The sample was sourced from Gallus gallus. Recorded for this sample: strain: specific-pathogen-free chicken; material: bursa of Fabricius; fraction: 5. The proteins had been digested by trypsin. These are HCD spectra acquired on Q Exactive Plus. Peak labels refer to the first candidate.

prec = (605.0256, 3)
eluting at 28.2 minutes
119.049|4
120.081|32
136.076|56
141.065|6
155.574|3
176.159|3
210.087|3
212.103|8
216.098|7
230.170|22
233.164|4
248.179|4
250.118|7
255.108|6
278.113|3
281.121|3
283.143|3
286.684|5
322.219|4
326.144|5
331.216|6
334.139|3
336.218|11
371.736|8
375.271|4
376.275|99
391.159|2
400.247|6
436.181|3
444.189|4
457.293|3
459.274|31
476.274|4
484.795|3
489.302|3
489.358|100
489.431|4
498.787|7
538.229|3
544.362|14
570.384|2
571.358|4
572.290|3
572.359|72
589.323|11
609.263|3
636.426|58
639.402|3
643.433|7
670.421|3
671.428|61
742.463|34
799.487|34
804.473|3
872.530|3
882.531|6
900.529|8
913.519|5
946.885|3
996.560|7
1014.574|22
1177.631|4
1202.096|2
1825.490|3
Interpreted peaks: 376.275 [y1]; 489.358 [y2]; 636.426 [y3]; 400.247 [y4(2+)]; 331.216 [b1]; 459.274 [b2]; 572.359 [b3]; 671.428 [b4]; 742.463 [b5]; 799.487 [b6]; 900.529 [b7]; 1014.574 [b8]; 1177.631 [b9]; 498.787 [y6-18(2+)]; 996.560 [b8-18]; 544.362 [a3]; 643.433 [a4]; 216.098 [TN internal]; 250.118 [NY-28 internal]; 278.113 [NY internal]; 436.181 [GTNY internal]; 120.081 [immonium F]; 136.076 [immonium Y]; 230.170 [tag ion]
Sequence: (tmt)-TQLVAGTNYFIK(tmt)
Match confidence: almost certain
Modifications: a TMT 6/10/11-plex tag on the N-terminus and a TMT 6/10/11-plex tag on K12
Elemental formula: C79[13C]8H139N17[15N]2O22
Theoretical neutral mass: 1812.0551 Da
Cleavages seen: 11 of 11
Protein: Cystatin B (CSTB, A0A8V0ZER2)
Residues: 80-91
Species: Gallus gallus
Neutral mass: 1812.055 Da
Stretches of unproven order: none